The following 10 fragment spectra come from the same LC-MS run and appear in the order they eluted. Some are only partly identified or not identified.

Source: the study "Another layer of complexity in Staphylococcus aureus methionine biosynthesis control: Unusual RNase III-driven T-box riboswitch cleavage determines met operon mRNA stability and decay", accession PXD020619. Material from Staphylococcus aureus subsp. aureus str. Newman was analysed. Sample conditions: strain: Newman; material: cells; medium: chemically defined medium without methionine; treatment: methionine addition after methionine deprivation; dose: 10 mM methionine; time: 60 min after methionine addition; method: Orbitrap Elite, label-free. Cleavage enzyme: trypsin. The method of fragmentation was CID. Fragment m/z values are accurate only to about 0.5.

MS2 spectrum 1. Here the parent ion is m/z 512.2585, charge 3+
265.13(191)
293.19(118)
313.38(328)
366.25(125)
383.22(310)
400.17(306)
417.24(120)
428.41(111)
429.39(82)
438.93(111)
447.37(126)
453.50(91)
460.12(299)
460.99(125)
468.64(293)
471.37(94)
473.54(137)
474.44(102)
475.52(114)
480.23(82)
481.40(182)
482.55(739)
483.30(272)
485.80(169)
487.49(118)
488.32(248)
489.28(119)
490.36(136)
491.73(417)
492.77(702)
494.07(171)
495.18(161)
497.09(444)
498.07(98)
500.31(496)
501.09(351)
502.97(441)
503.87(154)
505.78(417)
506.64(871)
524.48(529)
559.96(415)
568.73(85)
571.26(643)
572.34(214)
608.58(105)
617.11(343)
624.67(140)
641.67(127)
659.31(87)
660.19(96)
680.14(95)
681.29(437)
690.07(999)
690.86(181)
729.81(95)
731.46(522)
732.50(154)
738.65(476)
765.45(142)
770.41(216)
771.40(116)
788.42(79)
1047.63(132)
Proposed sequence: RPYAPGQH[+57.0215]GPNQR
ID confidence: 70%
Other candidates: none close
Fragment ions: 293.19 = b5++; 383.22 = y6++; 417.24 = y3+ or b3+; 447.37 = y7++; 482.55 = b8++; 488.32 = b4+; 506.64 = parent-H2O+++; 524.48 = y9++; 559.96 = y10++ or b10++; 571.26 = y5+; 572.34 = y5+ isotope; 617.11 = b11++; 641.67 = y11++; 681.29 = b12++; 690.07 = y12++; 765.45 = y6+; 770.41 = b7+; 771.40 = b7+ isotope; 1047.63 = y9+

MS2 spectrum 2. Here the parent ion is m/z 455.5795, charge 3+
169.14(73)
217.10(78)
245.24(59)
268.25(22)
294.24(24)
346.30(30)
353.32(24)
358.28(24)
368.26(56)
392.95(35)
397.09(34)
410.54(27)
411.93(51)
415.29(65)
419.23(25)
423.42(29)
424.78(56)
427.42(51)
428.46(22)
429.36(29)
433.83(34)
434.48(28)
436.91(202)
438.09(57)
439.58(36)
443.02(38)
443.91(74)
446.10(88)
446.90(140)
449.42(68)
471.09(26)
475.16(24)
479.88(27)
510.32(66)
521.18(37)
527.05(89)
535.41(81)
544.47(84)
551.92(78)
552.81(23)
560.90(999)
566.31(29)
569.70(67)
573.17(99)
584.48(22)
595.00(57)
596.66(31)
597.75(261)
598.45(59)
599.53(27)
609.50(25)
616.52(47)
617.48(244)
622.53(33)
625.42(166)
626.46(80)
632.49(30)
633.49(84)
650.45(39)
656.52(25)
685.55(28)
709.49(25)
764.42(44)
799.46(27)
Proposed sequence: VASVNIMN[+0.9840]YKPK
ID confidence: 70%
Other candidates: none close
Fragment ions: 535.41 = y4+; 560.90 = b10++; 584.48 = b6+; 597.75 = y10++; 633.49 = y11++; 650.45 = y5+

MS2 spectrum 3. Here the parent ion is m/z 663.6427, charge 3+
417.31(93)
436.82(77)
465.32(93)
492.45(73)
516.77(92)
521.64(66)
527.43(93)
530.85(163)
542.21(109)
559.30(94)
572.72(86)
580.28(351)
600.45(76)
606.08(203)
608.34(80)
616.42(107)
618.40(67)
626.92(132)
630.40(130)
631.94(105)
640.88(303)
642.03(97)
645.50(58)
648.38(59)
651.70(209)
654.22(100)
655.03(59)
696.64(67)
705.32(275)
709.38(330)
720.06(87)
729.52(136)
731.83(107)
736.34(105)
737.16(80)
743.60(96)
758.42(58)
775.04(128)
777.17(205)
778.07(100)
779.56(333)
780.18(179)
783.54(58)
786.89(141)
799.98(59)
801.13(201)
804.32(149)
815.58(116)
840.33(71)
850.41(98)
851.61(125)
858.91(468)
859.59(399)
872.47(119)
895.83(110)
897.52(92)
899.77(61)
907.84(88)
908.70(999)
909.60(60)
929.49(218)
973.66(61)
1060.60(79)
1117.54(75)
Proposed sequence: [+57.0215]-KPPFPTDGYGYEYNQR
ID confidence: 35%
Other candidates: K[+57.0215]PPFPTDGYGYEYNQR, 25%
Fragment ions for the first candidate: 417.31 = y3+; 436.82 = y6++; 465.32 = y7++; 527.43 = b4+; 530.85 = b9++; 559.30 = b10++; 580.28 = y4+; 640.88 = b11++; 705.32 = b12++; 709.38 = y5+; 731.83 = y12++; 786.89 = b13++; 840.33 = b7+; 872.47 = y6+; 897.52 = b8+; 907.84 = b15++; 929.49 = y7+; 1060.60 = b9+; 1117.54 = b10+

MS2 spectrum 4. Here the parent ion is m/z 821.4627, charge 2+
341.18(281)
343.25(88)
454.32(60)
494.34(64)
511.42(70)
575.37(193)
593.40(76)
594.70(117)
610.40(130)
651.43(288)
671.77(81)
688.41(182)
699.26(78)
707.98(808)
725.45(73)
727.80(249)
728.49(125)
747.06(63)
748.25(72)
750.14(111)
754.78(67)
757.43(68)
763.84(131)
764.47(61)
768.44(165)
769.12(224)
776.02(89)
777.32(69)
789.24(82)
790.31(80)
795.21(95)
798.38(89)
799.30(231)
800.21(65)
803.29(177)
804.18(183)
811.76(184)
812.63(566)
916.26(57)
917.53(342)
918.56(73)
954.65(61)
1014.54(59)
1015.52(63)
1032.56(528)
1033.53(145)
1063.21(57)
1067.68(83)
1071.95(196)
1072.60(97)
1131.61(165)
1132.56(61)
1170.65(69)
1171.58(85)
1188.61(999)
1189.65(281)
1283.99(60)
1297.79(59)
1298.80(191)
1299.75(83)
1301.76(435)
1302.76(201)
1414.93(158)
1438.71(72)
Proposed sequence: NILLGVDTQLK[+57.0215]NEK
ID confidence: 50%
Other candidates: NILLGVDTQLKNE[+57.0215]K, 20%; NILLGVDTQLKNEK[+57.0215], 5%
Fragment ions for the first candidate: 341.18 = b3+; 454.32 = b4+; 494.34 = b5-NH3+; 511.42 = b5+; 575.37 = y4+; 593.40 = b6-NH3+; 610.40 = b6+; 651.43 = y11++; 688.41 = y5+; 707.98 = y12++; 725.45 = b7+; 764.47 = y13++; 812.63 = parent-H2O++; 917.53 = y7+; 918.56 = y7+ isotope; 954.65 = b9+; 1014.54 = y8-H2O+; 1015.52 = y8-NH3+; 1032.56 = y8+; 1033.53 = y8+ isotope; 1067.68 = b10+; 1131.61 = y9+; 1132.56 = y9+ isotope; 1170.65 = y10-H2O+; 1171.58 = y10-NH3+; 1188.61 = y10+; 1189.65 = y10+ isotope; 1301.76 = y11+; 1302.76 = y11+ isotope; 1414.93 = y12+

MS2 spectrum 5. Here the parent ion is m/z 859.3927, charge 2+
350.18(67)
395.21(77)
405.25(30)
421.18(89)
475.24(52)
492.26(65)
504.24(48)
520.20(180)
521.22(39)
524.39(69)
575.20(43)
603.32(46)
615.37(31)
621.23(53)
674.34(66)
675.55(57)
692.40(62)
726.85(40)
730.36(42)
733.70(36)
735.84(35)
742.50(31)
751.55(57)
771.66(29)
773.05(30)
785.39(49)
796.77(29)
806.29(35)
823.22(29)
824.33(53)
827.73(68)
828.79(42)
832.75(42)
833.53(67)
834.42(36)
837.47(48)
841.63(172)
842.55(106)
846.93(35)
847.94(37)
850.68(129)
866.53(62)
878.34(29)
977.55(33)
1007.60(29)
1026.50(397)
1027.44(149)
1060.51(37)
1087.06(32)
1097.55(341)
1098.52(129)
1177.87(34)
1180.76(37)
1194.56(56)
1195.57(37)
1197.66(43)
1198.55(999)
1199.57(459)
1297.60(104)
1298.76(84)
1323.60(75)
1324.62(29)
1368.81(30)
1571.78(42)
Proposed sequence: YADAVTAC[+57.0215]DNIQ[+0.9840]TFK
ID confidence: 90%
Other candidates: YADAVTAC[+57.0215]DN[+0.9840]IQTFK, 5%
Error: +2.5 ppm
Intensity explained: 72%
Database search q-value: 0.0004
Order taken from the database: Y1-A2, N10-I11, T13-F14
Fragment ions for the first candidate: 350.18 = b3+; 395.21 = y3+; 421.18 = b4+; 492.26 = a5+; 520.20 = b5+; 521.22 = b5+ isotope; 524.39 = y4+; 603.32 = b6-H2O+; 621.23 = b6+; 674.34 = b7-H2O+; 692.40 = b7+; 742.50 = y13++; 751.55 = y6+; 850.68 = parent-H2O++; 866.53 = y7+; 1026.50 = y8+; 1027.44 = y8+ isotope; 1097.55 = y9+; 1098.52 = y9+ isotope; 1194.56 = b11+; 1195.57 = b11+ isotope; 1198.55 = y10+; 1199.57 = y10+ isotope; 1297.60 = y11+; 1298.76 = y11+ isotope; 1323.60 = b12+; 1324.62 = b12+ isotope; 1368.81 = y12+; 1571.78 = b14+

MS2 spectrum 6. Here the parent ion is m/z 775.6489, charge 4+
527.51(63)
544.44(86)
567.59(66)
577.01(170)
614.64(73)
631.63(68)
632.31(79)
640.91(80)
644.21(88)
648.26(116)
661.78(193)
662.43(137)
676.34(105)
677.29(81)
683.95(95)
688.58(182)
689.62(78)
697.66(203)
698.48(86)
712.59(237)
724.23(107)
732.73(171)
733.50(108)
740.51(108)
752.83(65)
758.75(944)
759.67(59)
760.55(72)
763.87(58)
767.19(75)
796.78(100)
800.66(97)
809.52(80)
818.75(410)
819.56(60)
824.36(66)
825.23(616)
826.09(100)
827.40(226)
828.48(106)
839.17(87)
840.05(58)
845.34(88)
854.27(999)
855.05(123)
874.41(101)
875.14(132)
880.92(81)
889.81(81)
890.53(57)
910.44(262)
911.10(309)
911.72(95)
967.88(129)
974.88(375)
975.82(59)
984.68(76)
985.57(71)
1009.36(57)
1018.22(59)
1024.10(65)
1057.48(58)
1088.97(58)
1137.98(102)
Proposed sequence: VHETDTGSPEVQIAVLTAEINAVNEH[+57.0215]LR
ID confidence: 55%
Other candidates: VHETDTGSPEVQIAVLTAEINAVNE[+57.0215]HLR, 10%; VHETDTGSPEVQIAVLTAE[+57.0215]INAVNEHLR, 5%
Fragment ions for the first candidate: 577.01 = b11++; 640.91 = b12++; 712.59 = y12++; 732.73 = b14++; 740.51 = b7+; 758.75 = y20+++; 818.75 = y14++; 824.36 = y6+; 827.40 = b8+; 828.48 = b8+ isotope; 839.17 = b16++; 854.27 = y15++; 889.81 = b17++; 910.44 = y16++; 974.88 = y17++; 1024.10 = y18++

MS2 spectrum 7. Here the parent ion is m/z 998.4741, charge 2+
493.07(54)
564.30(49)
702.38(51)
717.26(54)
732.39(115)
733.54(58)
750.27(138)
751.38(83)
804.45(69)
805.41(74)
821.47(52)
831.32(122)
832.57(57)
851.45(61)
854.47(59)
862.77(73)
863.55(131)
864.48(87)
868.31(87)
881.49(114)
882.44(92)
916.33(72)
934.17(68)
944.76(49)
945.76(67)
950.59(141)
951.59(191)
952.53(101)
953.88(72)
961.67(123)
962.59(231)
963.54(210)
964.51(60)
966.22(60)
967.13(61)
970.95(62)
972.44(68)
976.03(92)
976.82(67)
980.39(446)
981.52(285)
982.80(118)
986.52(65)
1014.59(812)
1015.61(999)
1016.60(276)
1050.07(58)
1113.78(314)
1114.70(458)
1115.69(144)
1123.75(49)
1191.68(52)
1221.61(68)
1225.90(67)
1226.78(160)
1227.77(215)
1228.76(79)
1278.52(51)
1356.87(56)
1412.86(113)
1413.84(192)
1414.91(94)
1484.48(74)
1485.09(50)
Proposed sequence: EMSYAGEIVPLSEM[+15.9949]FFK selected as M+2
ID confidence: 90%
Other candidates: none close
Intensity explained: 35%
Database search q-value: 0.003
Source protein: Glutamate--tRNA ligase (gltX, A6QEI0)
Order taken from the database: E1-A5, G6-E7, P10-L11, S12-K17
Fragment ions: 564.30 = b5-H2O+; 750.27 = b7-H2O+; 751.38 = b7-H2O+ isotope; 804.45 = y6+; 863.55 = b8-H2O+; 864.48 = b8-H2O+ isotope; 881.49 = b8+; 962.59 = b9-H2O+; 980.39 = b9+; 981.52 = b9+ isotope; 1014.59 = y8+; 1113.78 = y9+; 1226.78 = y10+; 1412.86 = y12+

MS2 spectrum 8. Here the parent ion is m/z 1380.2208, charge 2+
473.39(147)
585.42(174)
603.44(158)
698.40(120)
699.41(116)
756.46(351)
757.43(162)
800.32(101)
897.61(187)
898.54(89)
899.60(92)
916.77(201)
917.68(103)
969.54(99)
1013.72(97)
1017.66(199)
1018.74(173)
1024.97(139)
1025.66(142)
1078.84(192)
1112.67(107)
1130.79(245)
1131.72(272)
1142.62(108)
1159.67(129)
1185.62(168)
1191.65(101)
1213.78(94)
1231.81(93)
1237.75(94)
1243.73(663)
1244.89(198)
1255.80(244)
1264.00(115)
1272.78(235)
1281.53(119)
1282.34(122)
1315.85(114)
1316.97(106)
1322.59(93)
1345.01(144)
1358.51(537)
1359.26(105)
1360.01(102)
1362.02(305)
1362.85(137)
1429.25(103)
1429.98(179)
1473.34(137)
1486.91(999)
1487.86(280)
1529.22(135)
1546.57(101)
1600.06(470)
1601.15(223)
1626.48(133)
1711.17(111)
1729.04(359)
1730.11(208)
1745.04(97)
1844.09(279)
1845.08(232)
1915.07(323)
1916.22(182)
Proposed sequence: ELFNVIQADEIGADIITC[+57.0215]PADVVKK selected as M+1
ID confidence: 98%
Other candidates: none close
Intensity explained: 70%
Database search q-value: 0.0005
Source protein: Transaldolase (NWMN_1672, A0A0H3K955)
Order taken from the database: E1-V5, I6-Q7, P19-D21, V22-K25
Fragment ions: 473.39 = y4+; 585.42 = b5-H2O+; 603.44 = b5+; 698.40 = b6-H2O+; 756.46 = y7+; 757.43 = y7+ isotope; 897.61 = b8-H2O+; 899.60 = y8-NH3+; 916.77 = y8+; 917.68 = y8+ isotope; 1013.72 = b9-NH3+; 1017.66 = y9+; 1078.84 = y20++; 1112.67 = y10-H2O+; 1130.79 = y10+; 1131.72 = a10+; 1142.62 = b10-NH3+; 1159.67 = b10+; 1243.73 = y11+; 1244.89 = y11+ isotope; 1255.80 = b11-NH3+; 1272.78 = b11+; 1358.51 = y12+; 1429.98 = y13+; 1486.91 = y14+; 1487.86 = y14+ isotope; 1600.06 = y15+; 1601.15 = y15+ isotope; 1729.04 = y16+; 1730.11 = y16+ isotope; 1844.09 = y17+; 1845.08 = y17+ isotope; 1915.07 = y18+; 1916.22 = y18+ isotope

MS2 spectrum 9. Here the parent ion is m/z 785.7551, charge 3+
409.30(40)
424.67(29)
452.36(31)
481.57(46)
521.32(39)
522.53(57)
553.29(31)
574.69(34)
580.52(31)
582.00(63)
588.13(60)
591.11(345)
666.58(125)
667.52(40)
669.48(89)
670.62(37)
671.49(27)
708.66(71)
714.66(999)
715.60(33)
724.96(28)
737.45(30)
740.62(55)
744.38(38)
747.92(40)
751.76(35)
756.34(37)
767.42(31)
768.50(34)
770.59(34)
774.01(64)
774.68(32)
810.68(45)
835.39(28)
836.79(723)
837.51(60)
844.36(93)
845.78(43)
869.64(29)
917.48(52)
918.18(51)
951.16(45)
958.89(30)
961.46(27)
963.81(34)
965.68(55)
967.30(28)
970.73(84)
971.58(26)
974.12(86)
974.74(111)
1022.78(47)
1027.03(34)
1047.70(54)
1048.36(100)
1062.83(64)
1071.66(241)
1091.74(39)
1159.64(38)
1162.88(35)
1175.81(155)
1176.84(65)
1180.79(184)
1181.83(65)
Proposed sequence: DVPQIIW[+15.9949]HGLPLTEAFLFSR
ID confidence: 65%
Other candidates: DVPQIIWH[+15.9949]GLPLTEAFLFSR, 5%
Fragment ions for the first candidate: 522.53 = y4+; 591.11 = y10++; 666.58 = b6+; 667.52 = b6+ isotope; 669.48 = y5+; 670.62 = y5+ isotope; 714.66 = y18+++; 740.62 = y6+; 836.79 = y14-H2O++; 844.36 = b15++; 845.78 = y14++; 869.64 = y7+; 958.89 = y16++; 970.73 = y8+; 971.58 = y8+ isotope; 974.12 = b17++; 1022.78 = y17++; 1047.70 = b18++; 1175.81 = b10+; 1176.84 = b10+ isotope; 1180.79 = y10+; 1181.83 = y10+ isotope

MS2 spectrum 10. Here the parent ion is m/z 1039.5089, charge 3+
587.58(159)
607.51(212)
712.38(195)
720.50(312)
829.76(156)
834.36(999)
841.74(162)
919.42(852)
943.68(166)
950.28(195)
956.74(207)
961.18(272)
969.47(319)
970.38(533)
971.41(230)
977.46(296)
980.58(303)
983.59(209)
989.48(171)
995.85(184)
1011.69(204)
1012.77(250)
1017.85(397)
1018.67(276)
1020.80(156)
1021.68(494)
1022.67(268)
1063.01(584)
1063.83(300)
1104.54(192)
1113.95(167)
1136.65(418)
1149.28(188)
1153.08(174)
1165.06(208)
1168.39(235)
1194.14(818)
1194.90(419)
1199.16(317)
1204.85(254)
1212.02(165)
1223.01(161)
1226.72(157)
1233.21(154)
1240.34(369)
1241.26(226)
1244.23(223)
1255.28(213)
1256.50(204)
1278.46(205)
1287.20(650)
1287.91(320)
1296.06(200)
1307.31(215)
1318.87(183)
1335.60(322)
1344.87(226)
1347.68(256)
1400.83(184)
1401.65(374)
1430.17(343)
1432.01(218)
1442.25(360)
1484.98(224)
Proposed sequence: AGVIETTFKEETETDLFGEQAVLC[+57.0215]GGVSK selected as M+1
ID confidence: 15%
Other candidates: AGVIETTFKEETETDLFGEQ[+0.9840]AVLC[+57.0215]GGVSK, 10%
Fragment ions for the first candidate: 607.51 = y6+; 720.50 = y7+; 956.74 = b17++; 1020.80 = y19++; 1104.54 = b20-H2O++; 1113.95 = b20++; 1149.28 = y21++ or b21++; 1204.85 = y12+; 1223.01 = y22++; 1255.28 = b23++; 1335.60 = b24++